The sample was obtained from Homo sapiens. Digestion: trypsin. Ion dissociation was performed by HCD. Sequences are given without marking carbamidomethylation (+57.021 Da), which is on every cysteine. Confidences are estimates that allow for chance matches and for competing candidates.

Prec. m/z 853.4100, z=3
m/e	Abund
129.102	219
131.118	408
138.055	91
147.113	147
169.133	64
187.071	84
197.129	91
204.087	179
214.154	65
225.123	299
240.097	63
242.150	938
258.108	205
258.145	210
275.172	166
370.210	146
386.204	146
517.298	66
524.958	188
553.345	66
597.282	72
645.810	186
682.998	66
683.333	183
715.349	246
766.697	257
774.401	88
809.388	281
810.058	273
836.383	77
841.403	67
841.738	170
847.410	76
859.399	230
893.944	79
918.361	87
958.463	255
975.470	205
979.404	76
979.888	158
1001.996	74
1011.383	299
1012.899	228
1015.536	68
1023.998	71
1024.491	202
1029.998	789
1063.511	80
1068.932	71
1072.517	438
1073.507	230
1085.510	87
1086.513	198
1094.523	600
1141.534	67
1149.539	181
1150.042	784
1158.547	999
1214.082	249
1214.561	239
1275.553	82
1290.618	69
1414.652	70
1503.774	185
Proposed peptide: LQQEGSEN[Deamidated]ERIEELQEQLEQK 60%; or LQQEGSENERIEELQEQLEQK picked at isotope +1 35%; or LQQ[Deamidated]EGSENERIEELQEQLEQK 5%
Source protein: Protein Hook homolog 1 (HOOK1, Q9UJC3) | Species: Homo sapiens | Precursor neutral mass: 2557.208 Da
What each peak is (first sequence): 129.102 = y1-18, 147.113 = y1, 214.154 = a2, 225.123 = b2-17, 242.150 = b2, 258.145 = y2-17, 275.172 = y2, 370.210 = b3, 386.204 = y3-18, 517.298 = y4, 774.401 = y6, 847.410 = precursor-18^3, 893.944 = y14^2, 958.463 = y15^2, 1001.996 = y16^2, 1015.536 = y8, 1086.513 = y18-17^2, 1150.042 = y19-18^2, 1214.082 = y20-18^2, 1214.561 = y20-17^2, 1414.652 = b12